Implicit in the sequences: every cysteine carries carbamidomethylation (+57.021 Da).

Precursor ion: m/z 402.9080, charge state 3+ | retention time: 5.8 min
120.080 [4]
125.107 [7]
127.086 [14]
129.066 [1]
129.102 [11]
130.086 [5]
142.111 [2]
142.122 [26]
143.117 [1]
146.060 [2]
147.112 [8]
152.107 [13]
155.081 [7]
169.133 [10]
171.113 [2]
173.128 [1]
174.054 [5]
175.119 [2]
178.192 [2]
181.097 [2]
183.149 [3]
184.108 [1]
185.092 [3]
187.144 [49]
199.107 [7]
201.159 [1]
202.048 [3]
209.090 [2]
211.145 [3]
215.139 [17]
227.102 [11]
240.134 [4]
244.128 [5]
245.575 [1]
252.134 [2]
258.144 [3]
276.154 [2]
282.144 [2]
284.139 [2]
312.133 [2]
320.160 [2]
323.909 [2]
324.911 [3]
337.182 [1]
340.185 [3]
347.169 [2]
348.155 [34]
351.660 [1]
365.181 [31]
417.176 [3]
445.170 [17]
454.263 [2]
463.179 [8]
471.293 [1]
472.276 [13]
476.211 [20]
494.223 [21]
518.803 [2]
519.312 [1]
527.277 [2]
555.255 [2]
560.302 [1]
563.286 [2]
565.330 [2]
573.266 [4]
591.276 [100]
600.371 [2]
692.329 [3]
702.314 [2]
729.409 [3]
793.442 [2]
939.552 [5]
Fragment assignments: 147.112 y1 +K; 276.154 y2 +E; 472.276 y4 +PV; 600.371 y5 +K; 729.409 y6 +E; 939.552 y8 +PL; 518.803 y9^2 +P; 171.113 b2 +IG; 129.102 y1-18; 130.086 y1-17; 258.144 y2-18; 454.263 y4-18; 143.117 a2
Best match: IGPPLEKPVEK
ID confidence: good
Runners-up: none
Modifications: none; Error: +0.2 ppm; Intensity explained: 11%; Cleavages seen: 7 of 10; Neutral mass: 1205.702 Da; Residues whose order the peaks leave open: I1-G2, P4-L5, P8-V9

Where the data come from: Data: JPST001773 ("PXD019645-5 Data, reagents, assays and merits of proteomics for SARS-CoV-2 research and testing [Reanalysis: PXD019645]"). Enzyme used for proteolysis: trypsin. The mass spectrometer was Orbitrap Fusion Lumos.